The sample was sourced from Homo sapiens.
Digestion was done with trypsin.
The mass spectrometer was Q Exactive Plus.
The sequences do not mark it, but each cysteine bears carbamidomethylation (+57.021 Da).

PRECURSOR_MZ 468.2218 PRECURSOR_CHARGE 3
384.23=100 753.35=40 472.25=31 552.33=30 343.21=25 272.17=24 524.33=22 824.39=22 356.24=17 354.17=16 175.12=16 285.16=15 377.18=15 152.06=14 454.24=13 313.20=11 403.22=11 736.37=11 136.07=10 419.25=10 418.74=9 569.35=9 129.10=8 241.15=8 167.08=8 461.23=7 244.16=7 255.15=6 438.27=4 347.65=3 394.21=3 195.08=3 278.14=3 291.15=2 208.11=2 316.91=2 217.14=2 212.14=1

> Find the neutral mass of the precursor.
1401.644 Da, found by subtracting 1.00728 from the m/z and multiplying the difference by 3.

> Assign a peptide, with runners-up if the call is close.
#1 RGVAPADS[Phospho]PEAPR (prob. 0.99)

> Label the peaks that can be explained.
175.12  y1+
272.17  y2+
343.21  y3+
472.25  y4+
285.16  y5++
313.20  b3+
384.23  b4+
241.15  b5++
552.33  b6+
255.15  y2-NH3+
454.24  y4-H2O+
753.35  y7-H3PO4+
377.18  y7-H3PO4++
824.39  y8-H3PO4+
461.23  y9-H3PO4++
356.24  a4+
524.33  a6+